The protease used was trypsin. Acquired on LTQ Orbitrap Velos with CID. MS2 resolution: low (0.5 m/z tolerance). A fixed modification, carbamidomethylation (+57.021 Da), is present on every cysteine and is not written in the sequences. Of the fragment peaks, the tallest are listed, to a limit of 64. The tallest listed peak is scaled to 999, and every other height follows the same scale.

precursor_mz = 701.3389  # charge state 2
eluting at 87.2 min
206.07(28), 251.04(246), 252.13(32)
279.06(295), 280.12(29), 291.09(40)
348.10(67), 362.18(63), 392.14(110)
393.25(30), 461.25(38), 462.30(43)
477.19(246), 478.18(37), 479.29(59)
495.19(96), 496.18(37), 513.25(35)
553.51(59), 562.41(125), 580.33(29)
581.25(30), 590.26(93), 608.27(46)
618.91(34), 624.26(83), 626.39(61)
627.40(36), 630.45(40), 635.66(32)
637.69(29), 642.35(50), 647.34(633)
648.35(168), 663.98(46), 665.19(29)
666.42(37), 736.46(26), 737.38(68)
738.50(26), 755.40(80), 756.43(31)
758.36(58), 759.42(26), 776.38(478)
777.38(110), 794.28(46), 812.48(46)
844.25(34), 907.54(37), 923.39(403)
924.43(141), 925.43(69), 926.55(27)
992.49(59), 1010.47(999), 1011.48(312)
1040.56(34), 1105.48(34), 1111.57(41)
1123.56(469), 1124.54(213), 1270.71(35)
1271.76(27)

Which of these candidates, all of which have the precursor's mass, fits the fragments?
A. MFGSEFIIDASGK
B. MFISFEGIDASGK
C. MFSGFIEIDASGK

B; MFISFEGIDASGK.

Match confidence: high
Annotated peaks:
mz,ion
1010.47,y10
647.34,y7
776.38,y8
1123.56,y11
923.39,y9
1011.48,y10 isotope
279.06,b2
251.04,a2
477.19,y5
1124.54,y11 isotope
648.35,y7 isotope
924.43,y9 isotope
562.41,y11(2+)
777.38,y8 isotope
392.14,b3
590.26,y6
755.40,b6
925.43,b8
737.38,b6-18
362.18,y4
626.39,b5
479.29,b4
992.49,y10-18
758.36,y8-18
812.48,b7
794.28,b7-18
608.27,b5-18
1111.57,b10
291.09,y3
461.25,b4-18
478.18,y5 isotope
907.54,b8-18
1270.71,y12
1040.56,b9
1105.48,y11-18
756.43,b6 isotope
393.25,b3 isotope
1271.76,y12 isotope
926.55,b8 isotope
738.50,b6-18 isotope